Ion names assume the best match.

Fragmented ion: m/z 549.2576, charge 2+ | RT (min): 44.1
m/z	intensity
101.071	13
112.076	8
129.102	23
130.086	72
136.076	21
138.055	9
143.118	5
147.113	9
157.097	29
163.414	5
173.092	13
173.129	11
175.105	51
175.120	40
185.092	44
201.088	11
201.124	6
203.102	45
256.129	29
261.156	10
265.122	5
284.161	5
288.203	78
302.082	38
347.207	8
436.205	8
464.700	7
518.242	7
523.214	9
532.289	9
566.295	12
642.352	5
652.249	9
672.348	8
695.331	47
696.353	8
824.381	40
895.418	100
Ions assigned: 136.076 is immonium Y | 173.092 is int TA | 175.105 is a2 | 175.120 is y1 | 185.092 is b2-H2O | 201.088 is int AE | 203.102 is b2 | 256.129 is b3-H2O | 288.203 is y2 | 566.295 is y4 | 695.331 is y5 | 824.381 is y6 | 895.418 is y7
Call: TTAEEYDLR
Assignment confidence: 99%
Modified residues: none; Molecular formula: C46H72N12O19; Precursor mass error: -2.8 ppm; Share of listed intensity explained: 62%; Backbone bonds with an ion: 6 of 8; Protein: L-lactate dehydrogenase (BSQ49_01840, A0A3Q8CS72); Residues: 39-47; Precursor neutral mass: 1096.501 Da

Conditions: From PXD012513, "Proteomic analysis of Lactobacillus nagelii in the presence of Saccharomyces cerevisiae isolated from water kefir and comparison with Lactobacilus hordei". Sample conditions: organism: Liquorilactobacillus hordei; strain: TMW 1.1822; material: whole culture cells; treatment: none (single culture); time: 10 hour; medium: water kefir medium. Protease for the digest: trypsin. Mass spectrometer: Q Exactive HF. Fragmentation method: HCD.